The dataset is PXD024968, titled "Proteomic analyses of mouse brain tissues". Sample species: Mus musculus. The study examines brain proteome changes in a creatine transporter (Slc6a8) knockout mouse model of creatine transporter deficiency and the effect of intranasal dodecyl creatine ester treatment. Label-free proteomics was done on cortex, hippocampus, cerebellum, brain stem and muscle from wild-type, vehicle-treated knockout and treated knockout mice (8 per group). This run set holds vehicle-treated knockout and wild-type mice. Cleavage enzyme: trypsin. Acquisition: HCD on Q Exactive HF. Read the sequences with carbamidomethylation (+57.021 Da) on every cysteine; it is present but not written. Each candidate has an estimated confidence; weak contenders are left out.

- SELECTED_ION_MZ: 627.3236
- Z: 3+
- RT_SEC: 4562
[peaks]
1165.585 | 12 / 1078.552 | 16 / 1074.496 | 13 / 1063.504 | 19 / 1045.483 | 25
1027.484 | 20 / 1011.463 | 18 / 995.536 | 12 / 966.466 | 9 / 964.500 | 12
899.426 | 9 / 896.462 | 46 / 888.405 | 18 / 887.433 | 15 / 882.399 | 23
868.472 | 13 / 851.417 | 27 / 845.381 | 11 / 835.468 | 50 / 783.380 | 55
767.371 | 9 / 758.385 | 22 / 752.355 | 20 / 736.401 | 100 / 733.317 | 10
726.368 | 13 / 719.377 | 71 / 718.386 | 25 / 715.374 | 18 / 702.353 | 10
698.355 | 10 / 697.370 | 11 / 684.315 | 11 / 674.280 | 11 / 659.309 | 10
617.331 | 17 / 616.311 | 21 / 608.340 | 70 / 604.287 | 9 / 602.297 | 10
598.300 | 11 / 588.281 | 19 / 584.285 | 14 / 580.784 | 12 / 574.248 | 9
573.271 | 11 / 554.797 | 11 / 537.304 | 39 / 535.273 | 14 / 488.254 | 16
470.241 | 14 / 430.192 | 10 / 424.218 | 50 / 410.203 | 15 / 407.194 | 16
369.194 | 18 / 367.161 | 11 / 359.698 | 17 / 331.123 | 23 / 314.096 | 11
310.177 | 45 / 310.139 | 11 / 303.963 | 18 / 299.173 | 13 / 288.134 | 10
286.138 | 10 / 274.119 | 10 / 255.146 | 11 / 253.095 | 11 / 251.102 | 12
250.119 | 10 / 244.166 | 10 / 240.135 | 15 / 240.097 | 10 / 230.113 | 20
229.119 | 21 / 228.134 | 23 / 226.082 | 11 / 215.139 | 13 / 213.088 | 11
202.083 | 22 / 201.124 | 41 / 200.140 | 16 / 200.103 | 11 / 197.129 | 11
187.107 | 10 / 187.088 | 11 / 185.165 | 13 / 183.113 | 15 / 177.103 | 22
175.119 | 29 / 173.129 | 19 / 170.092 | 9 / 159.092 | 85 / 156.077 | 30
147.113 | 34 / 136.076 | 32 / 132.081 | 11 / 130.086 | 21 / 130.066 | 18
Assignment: LSWTQVSNEVQALNYK (firm, 99%)
Modified residues: none | Molecular formula: C84H130N22O27 | Theoretical neutral mass: 1878.9476 Da | Error: +0.7 ppm | Explained intensity: 55% | Cleavages seen: 13 of 15 | Protein match: Titin (Ttn, A2ASS6) | Species: Mus musculus | Precursor neutral mass: 1878.949 Da | Stretches of unproven order: L1-S2, W3-T4
Assignments: 130.086 [y_1-NH3+] | 136.076 [immonium Y] | 147.113 [y_1+] | 159.092 [immonium W] | 173.129 [a_2+] | 183.113 [b_2-H2O+] | 187.107 [int VS] | 200.103 [int QA] | 200.140 [int QV-CO] | 201.124 [b_2+] | 202.083 [int SN] | 228.134 [int QV] | 229.119 [int EV] | 230.113 [int TQ] | 274.119 [int SW] | 288.134 [int WT] | 299.173 [int VQA] | 310.177 [y_2+] | 331.123 [int SNE] | 369.194 [b_3-H2O+] | 407.194 [y_3-NH3+] | 424.218 [y_3+] | 430.192 [int VSNE] | 470.241 [b_4-H2O+] | 488.254 [b_4+] | 537.304 [y_4+] | 598.300 [b_5-H2O+] | 608.340 [y_5+] | 616.311 [b_5+] | 697.370 [b_6-H2O+] | 698.355 [b_6-NH3+] | 715.374 [b_6+] | 719.377 [y_6-NH3+] | 736.401 [y_6+] | 835.468 [y_7+] | 899.426 [b_8-NH3+] | 964.500 [y_8+] | 1027.484 [b_9-H2O+] | 1045.483 [b_9+] | 1078.552 [y_9+] | 1165.585 [y_10+]